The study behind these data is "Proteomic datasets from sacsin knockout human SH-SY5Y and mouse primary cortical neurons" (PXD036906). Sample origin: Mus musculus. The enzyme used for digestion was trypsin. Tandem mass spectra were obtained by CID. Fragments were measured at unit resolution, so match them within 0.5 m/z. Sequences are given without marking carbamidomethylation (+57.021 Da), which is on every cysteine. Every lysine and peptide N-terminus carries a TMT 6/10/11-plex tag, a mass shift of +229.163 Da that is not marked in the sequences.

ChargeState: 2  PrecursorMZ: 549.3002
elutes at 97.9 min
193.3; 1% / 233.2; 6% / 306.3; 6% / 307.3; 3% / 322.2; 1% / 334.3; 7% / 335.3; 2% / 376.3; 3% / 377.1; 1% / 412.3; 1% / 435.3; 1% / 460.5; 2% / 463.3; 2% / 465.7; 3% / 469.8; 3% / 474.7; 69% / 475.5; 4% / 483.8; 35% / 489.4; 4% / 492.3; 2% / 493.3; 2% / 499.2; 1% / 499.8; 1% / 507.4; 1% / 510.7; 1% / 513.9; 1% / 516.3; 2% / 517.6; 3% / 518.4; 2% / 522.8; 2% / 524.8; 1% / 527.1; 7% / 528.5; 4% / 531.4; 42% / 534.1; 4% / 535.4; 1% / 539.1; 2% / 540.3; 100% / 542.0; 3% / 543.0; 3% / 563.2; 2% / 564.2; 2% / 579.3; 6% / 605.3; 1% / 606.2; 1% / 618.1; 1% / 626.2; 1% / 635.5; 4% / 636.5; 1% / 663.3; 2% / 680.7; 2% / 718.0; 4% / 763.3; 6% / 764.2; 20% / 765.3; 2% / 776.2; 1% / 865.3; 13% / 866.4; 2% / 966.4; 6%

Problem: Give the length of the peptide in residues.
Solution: 7 residues in total.

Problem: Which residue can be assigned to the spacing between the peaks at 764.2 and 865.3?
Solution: A residue mass of 101.0, that of threonine (T), matches the observed gap of 101.1.

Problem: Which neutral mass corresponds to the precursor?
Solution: Taking the proton mass 1.00728 off the m/z and then multiplying by 2 gives 1096.586 Da.

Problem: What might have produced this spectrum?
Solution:
1) LEYETTL (confidence 0.95)

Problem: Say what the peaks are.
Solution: {"233.2": "y2", "334.3": "y3", "540.3": "prec-H2O^2", "635.5": "b3", "636.5": "b3 13C", "764.2": "b4", "765.3": "b4 13C", "865.3": "b5", "866.4": "b5 13C", "966.4": "b6"}

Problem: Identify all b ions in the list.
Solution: b3, b4, b5 and b6.

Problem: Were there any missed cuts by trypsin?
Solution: No missed cleavages.